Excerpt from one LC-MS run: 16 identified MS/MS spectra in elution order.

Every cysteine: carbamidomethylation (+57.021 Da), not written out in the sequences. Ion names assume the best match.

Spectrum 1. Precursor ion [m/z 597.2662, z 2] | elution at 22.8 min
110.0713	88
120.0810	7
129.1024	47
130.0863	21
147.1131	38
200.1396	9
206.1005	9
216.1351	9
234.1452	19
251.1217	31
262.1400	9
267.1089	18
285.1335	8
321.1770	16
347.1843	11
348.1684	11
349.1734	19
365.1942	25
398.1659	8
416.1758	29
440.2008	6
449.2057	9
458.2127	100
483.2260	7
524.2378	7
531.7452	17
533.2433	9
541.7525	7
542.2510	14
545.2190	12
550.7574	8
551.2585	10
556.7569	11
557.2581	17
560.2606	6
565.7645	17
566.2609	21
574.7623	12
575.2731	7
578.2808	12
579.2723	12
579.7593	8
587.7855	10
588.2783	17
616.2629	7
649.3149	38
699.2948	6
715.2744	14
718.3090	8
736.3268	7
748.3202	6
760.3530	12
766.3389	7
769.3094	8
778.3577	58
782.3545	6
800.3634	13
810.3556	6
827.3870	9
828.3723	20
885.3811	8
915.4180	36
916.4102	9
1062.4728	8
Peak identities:
147.1131  y1
262.1400  y2
349.1734  y3
578.2808  y5
649.3149  y6
778.3577  y7
915.4180  y8
458.2127  y8^2
531.7452  y9^2
416.1758  b3
545.2190  b4
616.2629  b5
129.1024  y1-H2O
130.0863  y1-NH3
760.3530  y7-H2O
449.2057  y8-H2O^2
398.1659  b3-H2O
699.2948  b6-H2O
251.1217  a2
267.1089  HE internal
285.1335  FH internal
110.0713  imm H
120.0810  imm F
First choice: MFHEATQSDK
Confidence in the match: 99%
Not ruled out: -
Mods: none
Chemical formula: C50H76N14O18S
Calculated mass: 1192.5183 Da
Mass error: -0.4 ppm
Cleavages seen: 8 of 9
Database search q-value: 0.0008
Protein match: C-1-tetrahydrofolate synthase, cytoplasmic (mthfd1b, Q7ZVV5)
Order not shown by the fragments: T6-Q7

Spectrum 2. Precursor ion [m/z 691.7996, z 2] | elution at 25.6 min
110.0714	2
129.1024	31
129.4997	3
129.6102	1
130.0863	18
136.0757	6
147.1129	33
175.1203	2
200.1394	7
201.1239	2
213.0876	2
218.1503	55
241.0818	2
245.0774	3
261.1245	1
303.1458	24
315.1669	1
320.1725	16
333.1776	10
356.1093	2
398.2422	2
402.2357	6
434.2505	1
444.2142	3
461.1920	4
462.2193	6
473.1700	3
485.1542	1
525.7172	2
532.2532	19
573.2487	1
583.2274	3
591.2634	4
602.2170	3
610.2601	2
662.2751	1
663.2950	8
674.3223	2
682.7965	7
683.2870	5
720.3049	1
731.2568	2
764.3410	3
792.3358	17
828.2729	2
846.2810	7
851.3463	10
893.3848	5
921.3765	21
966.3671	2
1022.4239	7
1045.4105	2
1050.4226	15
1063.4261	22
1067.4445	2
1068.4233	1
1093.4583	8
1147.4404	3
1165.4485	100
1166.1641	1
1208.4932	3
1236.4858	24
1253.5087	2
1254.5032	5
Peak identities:
147.1129  y1
218.1503  y2
333.1776  y3
462.2193  y4
591.2634  y5
720.3049  y6
851.3463  y7
966.3671  y8
1063.4261  y9
320.1725  b2
532.2532  b4
663.2950  b5
792.3358  b6
921.3765  b7
461.1920  b7^2
1050.4226  b8
525.7172  b8^2
1165.4485  b9
583.2274  b9^2
1236.4858  b10
129.1024  y1-H2O
130.0863  y1-NH3
200.1394  y2-H2O
201.1239  y2-NH3
315.1669  y3-H2O
444.2142  y4-H2O
573.2487  y5-H2O
1045.4105  y9-H2O
303.1458  b2-NH3
1147.4404  b9-H2O
764.3410  a6
893.3848  a7
1022.4239  a8
1208.4932  a10
682.7965  precursor-H2O^2
683.2870  precursor-NH3^2
213.0876  PD internal
245.0774  ED internal
473.1700  PDME internal
602.2170  PDMEE internal
731.2568  PDMEEE internal
136.0757  imm Y
First choice: YRPDMEEEDAK
Confidence in the match: 99%
Not ruled out: -
Mods: none
Chemical formula: C57H87N15O23S
Calculated mass: 1381.5820 Da
Mass error: +1.9 ppm
Cleavages seen: 9 of 10
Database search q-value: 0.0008
Protein match: Proteasome subunit beta (psmb7, A0A8M9PQK9)
Order not shown by the fragments: Y1-R2

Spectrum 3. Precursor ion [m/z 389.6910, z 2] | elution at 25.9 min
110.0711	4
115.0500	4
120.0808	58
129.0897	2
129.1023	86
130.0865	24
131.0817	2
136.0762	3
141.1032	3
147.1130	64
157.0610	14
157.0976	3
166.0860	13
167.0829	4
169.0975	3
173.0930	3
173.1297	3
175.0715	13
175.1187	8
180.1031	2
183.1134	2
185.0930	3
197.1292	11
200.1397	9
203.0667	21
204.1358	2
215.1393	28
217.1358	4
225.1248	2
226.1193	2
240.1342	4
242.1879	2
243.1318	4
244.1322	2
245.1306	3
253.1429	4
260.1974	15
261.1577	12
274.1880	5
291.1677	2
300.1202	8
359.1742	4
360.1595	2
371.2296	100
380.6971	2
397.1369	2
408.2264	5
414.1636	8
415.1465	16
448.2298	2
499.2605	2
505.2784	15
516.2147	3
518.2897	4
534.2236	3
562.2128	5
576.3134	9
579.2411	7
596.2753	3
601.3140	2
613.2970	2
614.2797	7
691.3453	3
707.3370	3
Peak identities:
147.1130  y1
261.1577  y2
408.2264  y3
505.2784  y4
253.1429  y4^2
576.3134  y5
691.3453  y6
203.0667  b2
129.1023  y1-H2O
130.0865  y1-NH3
244.1322  y2-NH3
175.0715  a2
359.1742  PFN internal
120.0808  imm F
First choice: SDAPFNK
Confidence in the match: 98%
Not ruled out: -
Mods: none
Chemical formula: C34H51N9O12
Calculated mass: 777.3657 Da
Mass error: +2.2 ppm
Cleavages seen: 6 of 6
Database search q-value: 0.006
Protein match: Ribosomal protein L18 (rpl18, Q6DGL0)
Order not shown by the fragments: none

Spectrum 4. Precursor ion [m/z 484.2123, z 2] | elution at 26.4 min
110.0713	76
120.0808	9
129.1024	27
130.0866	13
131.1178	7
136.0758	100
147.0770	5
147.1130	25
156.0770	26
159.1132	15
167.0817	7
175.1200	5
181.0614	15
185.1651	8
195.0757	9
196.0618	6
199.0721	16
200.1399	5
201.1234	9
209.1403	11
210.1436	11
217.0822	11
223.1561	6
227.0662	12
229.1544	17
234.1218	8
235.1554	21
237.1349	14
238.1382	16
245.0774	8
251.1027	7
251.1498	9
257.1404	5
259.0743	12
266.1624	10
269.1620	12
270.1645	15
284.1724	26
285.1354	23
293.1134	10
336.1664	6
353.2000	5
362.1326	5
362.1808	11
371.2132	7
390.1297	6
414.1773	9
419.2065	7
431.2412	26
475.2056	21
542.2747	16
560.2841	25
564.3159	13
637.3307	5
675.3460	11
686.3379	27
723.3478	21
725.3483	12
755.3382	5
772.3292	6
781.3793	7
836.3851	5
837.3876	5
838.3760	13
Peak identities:
147.1130  y1
284.1724  y2
431.2412  y3
560.2841  y4
723.3478  y5
362.1808  y5^2
838.3760  y6
245.0774  b2
129.1024  y1-H2O
130.0866  y1-NH3
266.1624  y2-H2O
542.2747  y4-H2O
227.0662  b2-H2O
390.1297  b3-H2O
217.0822  a2
475.2056  precursor-H2O^2
257.1404  FH-CO internal
285.1354  FH internal
293.1134  YE internal
414.1773  EFH internal
110.0713  imm H
120.0808  imm F
136.0758  imm Y
First choice: EDYEFHK
Confidence in the match: 99%
Not ruled out: -
Mods: none
Chemical formula: C44H58N10O15
Calculated mass: 966.4083 Da
Mass error: +1.8 ppm
Cleavages seen: 6 of 6
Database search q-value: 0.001
Order not shown by the fragments: none

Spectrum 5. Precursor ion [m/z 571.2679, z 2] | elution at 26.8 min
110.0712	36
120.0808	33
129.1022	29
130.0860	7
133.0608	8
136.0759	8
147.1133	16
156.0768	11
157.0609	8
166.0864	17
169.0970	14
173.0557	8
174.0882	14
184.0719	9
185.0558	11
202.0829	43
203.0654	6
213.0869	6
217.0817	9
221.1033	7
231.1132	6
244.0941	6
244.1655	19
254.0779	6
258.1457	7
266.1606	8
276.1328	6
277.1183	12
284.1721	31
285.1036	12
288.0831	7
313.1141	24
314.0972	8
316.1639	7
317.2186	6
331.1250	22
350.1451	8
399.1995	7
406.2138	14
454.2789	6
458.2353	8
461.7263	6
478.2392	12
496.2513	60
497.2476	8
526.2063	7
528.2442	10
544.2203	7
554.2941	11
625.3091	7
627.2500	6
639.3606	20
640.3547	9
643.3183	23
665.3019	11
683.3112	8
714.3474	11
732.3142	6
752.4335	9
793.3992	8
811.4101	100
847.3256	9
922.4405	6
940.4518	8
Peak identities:
147.1133  y1
284.1721  y2
399.1995  y3
496.2513  y4
643.3183  y5
811.4101  y7
406.2138  y7^2
940.4518  y8
202.0829  b2
331.1250  b3
129.1022  y1-H2O
130.0860  y1-NH3
266.1606  y2-H2O
478.2392  y4-H2O
625.3091  y5-H2O
793.3992  y7-H2O
922.4405  y8-H2O
461.7263  y8-H2O^2
184.0719  b2-H2O
185.0558  b2-NH3
313.1141  b3-H2O
314.0972  b3-NH3
174.0882  a2
169.0970  PA internal
213.0869  PD internal
217.0817  SE internal
316.1639  PAF internal
350.1451  PDH internal
528.2442  PAFPD internal
665.3019  PAFPDH internal
110.0712  imm H
120.0808  imm F
First choice: NSEPAFPDHK
Confidence in the match: 99%
Not ruled out: -
Mods: none
Chemical formula: C50H72N14O17
Calculated mass: 1140.5200 Da
Mass error: +1.1 ppm
Cleavages seen: 7 of 9
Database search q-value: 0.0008
Protein match: Olfactomedin-4 (si:ch211-194m7.5, A0A8M6YVZ3)
Order not shown by the fragments: N1-S2, P4-A5
Likely also present: DGDTLGQHGIK, 2+, precursor 570.79. Ions: b2 173.0557, b3 288.0831, y3 317.2186, y4 454.2789, y6 639.3606

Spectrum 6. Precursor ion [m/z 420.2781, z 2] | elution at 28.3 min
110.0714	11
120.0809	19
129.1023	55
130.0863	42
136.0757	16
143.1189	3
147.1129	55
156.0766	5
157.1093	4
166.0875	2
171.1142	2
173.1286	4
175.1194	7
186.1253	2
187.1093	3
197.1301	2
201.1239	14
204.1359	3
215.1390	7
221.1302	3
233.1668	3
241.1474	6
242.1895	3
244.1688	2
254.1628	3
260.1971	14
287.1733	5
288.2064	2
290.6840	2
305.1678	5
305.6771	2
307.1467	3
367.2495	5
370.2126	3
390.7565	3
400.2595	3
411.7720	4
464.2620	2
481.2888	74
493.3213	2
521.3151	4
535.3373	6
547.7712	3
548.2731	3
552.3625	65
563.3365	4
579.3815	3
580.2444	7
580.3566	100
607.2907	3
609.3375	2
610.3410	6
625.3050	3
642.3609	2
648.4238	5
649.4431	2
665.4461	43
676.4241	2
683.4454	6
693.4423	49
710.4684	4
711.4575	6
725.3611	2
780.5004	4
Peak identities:
147.1129  y1
260.1971  y2
683.4454  y6
254.1628  b2
367.2495  b3
481.2888  b4
241.1474  b4^2
580.3566  b5
290.6840  b5^2
693.4423  b6
129.1023  y1-H2O
130.0863  y1-NH3
464.2620  b4-NH3
563.3365  b5-NH3
552.3625  a5
665.4461  a6
First choice: RPLNVLK
Confidence in the match: 99%
Not ruled out: -
Mods: none
Chemical formula: C38H70N12O9
Calculated mass: 838.5389 Da
Mass error: +3.3 ppm
Cleavages seen: 6 of 6
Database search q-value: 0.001
Order not shown by the fragments: none

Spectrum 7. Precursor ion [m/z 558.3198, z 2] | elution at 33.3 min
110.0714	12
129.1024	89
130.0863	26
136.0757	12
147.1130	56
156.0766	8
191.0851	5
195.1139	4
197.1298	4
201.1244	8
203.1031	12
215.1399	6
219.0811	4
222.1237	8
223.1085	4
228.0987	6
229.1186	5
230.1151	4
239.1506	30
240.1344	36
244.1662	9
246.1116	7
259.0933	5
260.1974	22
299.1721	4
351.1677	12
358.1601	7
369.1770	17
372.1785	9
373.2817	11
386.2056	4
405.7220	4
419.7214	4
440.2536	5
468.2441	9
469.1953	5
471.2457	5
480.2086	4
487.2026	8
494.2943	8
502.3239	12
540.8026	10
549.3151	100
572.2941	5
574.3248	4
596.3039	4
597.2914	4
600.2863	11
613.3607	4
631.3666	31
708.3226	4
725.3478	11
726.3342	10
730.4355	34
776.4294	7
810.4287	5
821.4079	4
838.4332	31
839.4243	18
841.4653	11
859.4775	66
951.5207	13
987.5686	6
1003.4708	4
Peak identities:
147.1130  y1
260.1974  y2
373.2817  y3
502.3239  y4
631.3666  y5
730.4355  y6
859.4775  y7
987.5686  y8
494.2943  y8^2
386.2056  b3
372.1785  b6^2
129.1024  y1-H2O
130.0863  y1-NH3
613.3607  y5-H2O
841.4653  y7-H2O
239.1506  b2-H2O
240.1344  b2-NH3
369.1770  b3-NH3
468.2441  b4-NH3
596.3039  b5-H2O
597.2914  b5-NH3
725.3478  b6-H2O
726.3342  b6-NH3
838.4332  b7-H2O
419.7214  b7-H2O^2
951.5207  b8-H2O
549.3151  precursor-H2O^2
201.1244  EV-CO internal
229.1186  EV internal
259.0933  EE internal
358.1601  EVE internal
471.2457  VEEL internal
487.2026  EVEE internal
First choice: QKEVEELIK
Confidence in the match: 99%
Not ruled out: -
Mods: none
Chemical formula: C49H86N12O17
Calculated mass: 1114.6234 Da
Mass error: +1.5 ppm
Cleavages seen: 8 of 8
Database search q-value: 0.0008
Protein match: Proteasome subunit alpha type (psma4, Q7ZV77)
Order not shown by the fragments: none

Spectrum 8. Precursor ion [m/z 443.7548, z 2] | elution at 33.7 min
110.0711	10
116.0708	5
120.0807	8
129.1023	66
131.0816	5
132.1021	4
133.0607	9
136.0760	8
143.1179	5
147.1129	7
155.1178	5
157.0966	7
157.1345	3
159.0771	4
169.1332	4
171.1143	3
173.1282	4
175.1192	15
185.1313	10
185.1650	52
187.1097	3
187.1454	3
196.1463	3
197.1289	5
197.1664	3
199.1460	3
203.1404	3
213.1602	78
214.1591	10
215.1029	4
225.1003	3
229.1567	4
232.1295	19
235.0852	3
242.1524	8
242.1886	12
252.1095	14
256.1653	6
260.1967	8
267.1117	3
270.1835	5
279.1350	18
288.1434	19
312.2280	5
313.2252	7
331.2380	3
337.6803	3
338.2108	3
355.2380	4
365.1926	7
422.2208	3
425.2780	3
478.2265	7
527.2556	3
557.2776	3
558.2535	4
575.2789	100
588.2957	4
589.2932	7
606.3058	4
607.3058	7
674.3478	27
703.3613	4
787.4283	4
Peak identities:
175.1192  y1
478.2265  y4
575.2789  y5
288.1434  y5^2
674.3478  y6
337.6803  y6^2
787.4283  y7
213.1602  b2
312.2280  b3
558.2535  y5-NH3
279.1350  y5-H2O^2
185.1650  a2
169.1332  VP-CO internal
197.1289  VP internal
First choice: VLVPSTDR
Confidence in the match: 95%
Not ruled out: -
Mods: none
Chemical formula: C38H67N11O13
Calculated mass: 885.4920 Da
Mass error: +3.5 ppm
Cleavages seen: 5 of 7
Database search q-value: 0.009
Protein match: Eukaryotic translation initiation factor 3 subunit E-B (eif3eb, Q1LUA8)
Order not shown by the fragments: S5-D7

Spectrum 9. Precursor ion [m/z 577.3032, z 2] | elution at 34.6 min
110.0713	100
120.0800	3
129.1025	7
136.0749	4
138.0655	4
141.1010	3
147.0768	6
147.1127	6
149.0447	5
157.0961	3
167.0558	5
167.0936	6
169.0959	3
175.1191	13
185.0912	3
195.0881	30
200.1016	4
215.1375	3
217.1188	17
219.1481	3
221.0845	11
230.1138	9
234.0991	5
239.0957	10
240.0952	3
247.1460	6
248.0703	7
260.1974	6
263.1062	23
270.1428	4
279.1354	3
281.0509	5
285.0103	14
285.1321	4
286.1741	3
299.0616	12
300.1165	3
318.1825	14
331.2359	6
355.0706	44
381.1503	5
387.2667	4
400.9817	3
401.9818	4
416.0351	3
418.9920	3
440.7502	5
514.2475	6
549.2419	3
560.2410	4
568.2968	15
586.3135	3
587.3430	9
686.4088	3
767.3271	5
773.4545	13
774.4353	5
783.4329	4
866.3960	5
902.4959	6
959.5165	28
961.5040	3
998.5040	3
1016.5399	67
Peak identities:
175.1191  y1
387.2667  y3
587.3430  y5
686.4088  y6
773.4545  y7
902.4959  y8
959.5165  y9
1016.5399  y10
195.0881  b2
381.1503  b4
767.3271  b8
866.3960  b9
234.0991  b3-H2O
549.2419  b6-H2O
167.0936  a2
568.2968  precursor-H2O^2
110.0713  imm H
First choice: HGGESVAEVLR
Confidence in the match: 99%
Not ruled out: -
Mods: none
Chemical formula: C48H80N16O17
Calculated mass: 1152.5887 Da
Mass error: +2.7 ppm
Cleavages seen: 9 of 10
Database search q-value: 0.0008
Protein match: 2-hydroxyacyl-CoA lyase 2 (ilvbl, Q6NV04)
Order not shown by the fragments: A7-E8

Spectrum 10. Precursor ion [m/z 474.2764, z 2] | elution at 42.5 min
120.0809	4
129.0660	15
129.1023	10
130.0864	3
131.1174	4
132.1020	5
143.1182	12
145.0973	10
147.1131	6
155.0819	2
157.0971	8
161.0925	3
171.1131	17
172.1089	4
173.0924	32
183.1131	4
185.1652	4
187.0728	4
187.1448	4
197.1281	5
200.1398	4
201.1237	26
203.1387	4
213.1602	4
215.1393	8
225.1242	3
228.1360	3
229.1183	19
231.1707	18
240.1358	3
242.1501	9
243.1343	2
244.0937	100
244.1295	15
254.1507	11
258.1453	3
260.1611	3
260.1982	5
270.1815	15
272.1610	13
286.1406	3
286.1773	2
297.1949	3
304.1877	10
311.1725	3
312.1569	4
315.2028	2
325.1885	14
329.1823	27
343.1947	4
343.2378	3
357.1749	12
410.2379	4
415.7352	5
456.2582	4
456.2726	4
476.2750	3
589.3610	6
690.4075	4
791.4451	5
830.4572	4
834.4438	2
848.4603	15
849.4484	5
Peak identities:
147.1131  y1
260.1982  y2
476.2750  y4
589.3610  y5
690.4075  y6
791.4451  y7
848.4603  y8
157.0971  b2
258.1453  b3
130.0864  y1-NH3
343.2378  y3-H2O
286.1773  y5-H2O^2
830.4572  y8-H2O
415.7352  y8-H2O^2
240.1358  b3-H2O
129.1023  a2
First choice: VGTTLDTLK
Confidence in the match: 99%
Not ruled out: -
Mods: none
Chemical formula: C41H74N10O15
Calculated mass: 946.5335 Da
Mass error: +5.0 ppm
Cleavages seen: 7 of 8
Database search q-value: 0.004
Protein match: Uncharacterized protein isoform X1 (LOC100330485, A0A8M9PY66)
Order not shown by the fragments: D6-T7

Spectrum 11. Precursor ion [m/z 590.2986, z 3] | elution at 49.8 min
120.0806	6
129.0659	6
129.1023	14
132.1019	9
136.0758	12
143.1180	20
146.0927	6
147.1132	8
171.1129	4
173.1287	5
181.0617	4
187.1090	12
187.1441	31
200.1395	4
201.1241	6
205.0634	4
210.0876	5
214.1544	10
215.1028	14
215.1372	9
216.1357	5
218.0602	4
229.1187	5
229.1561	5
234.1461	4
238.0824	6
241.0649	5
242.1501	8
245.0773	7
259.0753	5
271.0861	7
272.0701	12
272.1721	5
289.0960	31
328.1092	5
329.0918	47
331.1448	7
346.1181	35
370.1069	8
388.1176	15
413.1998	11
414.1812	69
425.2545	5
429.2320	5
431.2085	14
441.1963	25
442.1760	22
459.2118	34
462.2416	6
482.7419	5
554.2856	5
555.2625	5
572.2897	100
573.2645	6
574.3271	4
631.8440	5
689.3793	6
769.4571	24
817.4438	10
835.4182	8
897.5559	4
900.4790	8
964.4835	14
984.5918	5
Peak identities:
147.1132  y1
216.1357  y4^2
769.4571  y7
897.5559  y8
984.5918  y9
574.3271  y10^2
631.8440  y11^2
835.4182  y14^2
215.1028  b2
129.1023  y1-H2O
229.1561  y2-NH3
187.1090  a2
136.0758  imm Y
First choice: VDEYDYSKPLQGQVK
Confidence in the match: 90%
Not ruled out: -
Mods: none
Chemical formula: C79H121N19O27
Calculated mass: 1767.8679 Da
Mass error: +3.4 ppm
Cleavages seen: 9 of 14
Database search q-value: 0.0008
Protein match: Succinate dehydrogenase [ubiquinone] flavoprotein subunit, mitochondrial (sdha, Q7ZVF3)
Order not shown by the fragments: E3-Y4, P9-Q11, G12-V14

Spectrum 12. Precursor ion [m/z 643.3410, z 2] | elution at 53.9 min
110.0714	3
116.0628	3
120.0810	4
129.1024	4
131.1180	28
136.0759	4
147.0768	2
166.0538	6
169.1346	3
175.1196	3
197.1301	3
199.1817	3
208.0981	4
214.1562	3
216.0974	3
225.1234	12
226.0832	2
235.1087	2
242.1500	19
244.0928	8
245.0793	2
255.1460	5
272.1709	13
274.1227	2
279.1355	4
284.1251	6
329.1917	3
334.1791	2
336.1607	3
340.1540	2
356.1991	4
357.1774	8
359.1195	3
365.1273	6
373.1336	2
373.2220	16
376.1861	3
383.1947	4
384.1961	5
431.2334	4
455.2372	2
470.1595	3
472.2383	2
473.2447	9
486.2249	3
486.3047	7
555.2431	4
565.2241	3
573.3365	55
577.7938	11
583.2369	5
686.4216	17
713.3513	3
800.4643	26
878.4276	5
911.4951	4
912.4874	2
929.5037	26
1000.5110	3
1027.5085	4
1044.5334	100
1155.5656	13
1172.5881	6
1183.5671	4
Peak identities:
175.1196  y1
272.1709  y2
373.2220  y3
486.3047  y4
573.3365  y5
686.4216  y6
800.4643  y7
929.5037  y8
1044.5334  y9
1172.5881  y10
242.1500  b2
357.1774  b3
486.2249  b4
713.3513  b6
255.1460  y2-NH3
911.4951  y8-H2O
912.4874  y8-NH3
1027.5085  y9-NH3
1155.5656  y10-NH3
577.7938  y10-H2O^2
225.1234  b2-NH3
340.1540  b3-NH3
583.2369  b5-NH3
214.1562  a2
216.0974  QD-CO internal
244.0928  QD internal
245.0793  DE internal
359.1195  DEN internal
373.1336  QDE internal
First choice: LQDENISITPR
Confidence in the match: 99%
Not ruled out: -
Mods: none
Chemical formula: C54H92N16O20
Calculated mass: 1284.6674 Da
Mass error: +0.1 ppm
Cleavages seen: 10 of 10
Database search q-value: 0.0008
Protein match: Villin-1 (vil1, F1QVU3)
Order not shown by the fragments: none

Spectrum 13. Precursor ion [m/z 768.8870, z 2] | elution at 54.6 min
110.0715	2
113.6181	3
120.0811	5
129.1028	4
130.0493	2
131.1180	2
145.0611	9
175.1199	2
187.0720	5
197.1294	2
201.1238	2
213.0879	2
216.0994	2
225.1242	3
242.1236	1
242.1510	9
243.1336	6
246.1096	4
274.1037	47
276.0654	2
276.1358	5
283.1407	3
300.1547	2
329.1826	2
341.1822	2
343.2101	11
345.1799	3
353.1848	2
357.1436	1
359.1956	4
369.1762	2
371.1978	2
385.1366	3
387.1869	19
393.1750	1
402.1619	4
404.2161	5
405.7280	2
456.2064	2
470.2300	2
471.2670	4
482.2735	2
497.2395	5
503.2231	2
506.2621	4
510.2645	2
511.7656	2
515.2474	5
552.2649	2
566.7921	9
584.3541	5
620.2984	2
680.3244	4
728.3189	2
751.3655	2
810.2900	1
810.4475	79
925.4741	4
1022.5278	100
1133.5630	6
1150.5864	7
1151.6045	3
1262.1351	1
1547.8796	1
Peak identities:
175.1199  y1
343.2101  y3
471.2670  y4
584.3541  y5
810.4475  y7
405.7280  y7^2
925.4741  y8
1022.5278  y9
511.7656  y9^2
1150.5864  y10
145.0611  b2
274.1037  b3
387.1869  b4
515.2474  b5
1133.5630  y10-NH3
566.7921  y10-H2O^2
369.1762  b4-H2O
497.2395  b5-H2O
246.1096  a3
359.1956  a4
187.0720  GE internal
213.0879  PD internal
225.1242  EL-H2O internal
242.1510  LQ internal
243.1336  EL internal
300.1547  GEL internal
552.2649  PDPEL internal
680.3244  PDPELQ internal
First choice: SGELQPDPELQPAR
Confidence in the match: 99%
Not ruled out: -
Mods: none
Chemical formula: C65H105N19O24
Calculated mass: 1535.7580 Da
Mass error: +1.0 ppm
Cleavages seen: 10 of 13
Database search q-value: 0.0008
Order not shown by the fragments: S1-G2, P8-E9, P12-A13

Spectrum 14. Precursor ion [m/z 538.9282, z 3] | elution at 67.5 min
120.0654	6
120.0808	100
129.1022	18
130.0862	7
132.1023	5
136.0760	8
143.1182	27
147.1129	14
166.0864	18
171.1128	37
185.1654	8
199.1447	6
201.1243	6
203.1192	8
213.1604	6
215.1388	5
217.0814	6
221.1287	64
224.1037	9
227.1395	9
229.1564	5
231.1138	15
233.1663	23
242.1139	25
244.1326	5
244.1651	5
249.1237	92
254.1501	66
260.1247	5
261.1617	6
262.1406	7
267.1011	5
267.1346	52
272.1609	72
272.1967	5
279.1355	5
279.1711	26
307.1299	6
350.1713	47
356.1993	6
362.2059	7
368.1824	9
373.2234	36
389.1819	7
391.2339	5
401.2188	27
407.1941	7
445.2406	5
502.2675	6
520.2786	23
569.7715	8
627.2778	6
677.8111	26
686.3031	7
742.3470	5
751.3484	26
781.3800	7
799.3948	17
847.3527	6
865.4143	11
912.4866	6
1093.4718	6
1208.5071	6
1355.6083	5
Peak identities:
147.1129  y1
262.1406  y2
569.7715  y9^2
627.2778  y10^2
677.8111  y11^2
751.3484  y12^2
261.1617  b2
362.2059  b3
129.1022  y1-H2O
130.0862  y1-NH3
244.1326  y2-H2O
742.3470  y12-H2O^2
233.1663  a2
120.0808  imm F
First choice: IFTDEETRDVFDK
Confidence in the match: 99%
Not ruled out: -
Mods: none
Chemical formula: C71H107N17O26
Calculated mass: 1613.7573 Da
Mass error: +3.4 ppm
Cleavages seen: 6 of 12
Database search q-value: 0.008
Protein match: Plectin isoform X1 (plecb, A0A8M9PDC8)
Order not shown by the fragments: E5-F11

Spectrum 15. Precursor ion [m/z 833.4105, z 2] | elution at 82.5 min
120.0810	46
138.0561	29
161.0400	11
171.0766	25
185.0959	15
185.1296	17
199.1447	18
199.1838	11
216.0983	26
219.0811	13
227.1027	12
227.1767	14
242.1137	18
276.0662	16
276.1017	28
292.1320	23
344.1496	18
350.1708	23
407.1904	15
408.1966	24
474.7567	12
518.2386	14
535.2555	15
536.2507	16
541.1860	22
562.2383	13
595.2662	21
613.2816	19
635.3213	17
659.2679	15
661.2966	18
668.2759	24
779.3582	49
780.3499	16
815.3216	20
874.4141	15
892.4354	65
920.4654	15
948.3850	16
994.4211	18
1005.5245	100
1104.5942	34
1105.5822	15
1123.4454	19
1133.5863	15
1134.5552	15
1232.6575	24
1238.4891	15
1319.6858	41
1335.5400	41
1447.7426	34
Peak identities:
779.3582  y7
892.4354  y8
1005.5245  y9
1104.5942  y10
1232.6575  y11
1319.6858  y12
1447.7426  y14
219.0811  b2
276.1017  b3
562.2383  b6
661.2966  b7
216.0983  GAS internal
First choice: AM[+15.9949]GASQVIISDLSSDR
Confidence in the match: 99%
Not ruled out: -
Mods: oxidation on M2
Chemical formula: C67H116N20O27S
Calculated mass: 1664.8039 Da
Mass error: +1.5 ppm
Cleavages seen: 8 of 15
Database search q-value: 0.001
Protein match: Sorbitol dehydrogenase (sord, F1Q713)
Order not shown by the fragments: A1-M2, S10-R16

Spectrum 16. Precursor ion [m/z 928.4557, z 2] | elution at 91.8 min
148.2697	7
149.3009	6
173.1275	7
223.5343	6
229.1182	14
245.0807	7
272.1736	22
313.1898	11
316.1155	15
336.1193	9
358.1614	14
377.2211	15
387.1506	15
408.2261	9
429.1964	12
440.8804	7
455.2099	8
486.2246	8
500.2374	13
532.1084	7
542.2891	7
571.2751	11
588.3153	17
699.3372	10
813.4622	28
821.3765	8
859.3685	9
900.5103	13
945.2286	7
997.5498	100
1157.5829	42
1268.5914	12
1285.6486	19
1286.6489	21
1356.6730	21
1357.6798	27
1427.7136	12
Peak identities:
272.1736  y2
813.4622  y7
900.5103  y8
997.5498  y9
1157.5829  y10
1285.6486  y11
1356.6730  y12
1427.7136  y13
229.1182  b2
358.1614  b3
429.1964  b4
500.2374  b5
571.2751  b6
699.3372  b7
859.3685  b8
1268.5914  y11-NH3
316.1155  DEA internal
387.1506  DEAA internal
1286.6489  y11+i
1357.6798  y12+i
First choice: LDEAAAQCPSPPSFIPR
Confidence in the match: 99%
Not ruled out: -
Mods: only the fixed ones
Chemical formula: C81H126N22O26S
Calculated mass: 1854.8934 Da
Mass error: +1.8 ppm
Cleavages seen: 10 of 16
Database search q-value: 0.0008
Protein match: glucuronosyltransferase (ugt1ab, F1R1P2)
Order not shown by the fragments: L1-D2, P11-I15, P16-R17

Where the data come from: The specimen is from Danio rerio. Zebrafish carrying CRISPR knockout alleles of naa80, the actin N-terminal acetyltransferase, were used to test whether Naa80 acetylates actins in vivo. Skeletal muscle, heart and gut from wild-type, heterozygous and homozygous (two allele) adult fish were analysed by shotgun proteomics to read actin N-terminal acetylation status. Tissue lysis in NP-40 buffer, reduction/alkylation, protein aggregation capture on magnetic beads, trypsin/LysC digestion, C18 desalting; nanoLC 50 cm C18, 195 min gradient, Orbitrap Exploris 480 DDA Top15 HCD. The sample: material: gut; genotype: wild type. Cleaved with trypsin. The mass spectrometer used was Orbitrap Exploris 480, with HCD as the fragmentation method.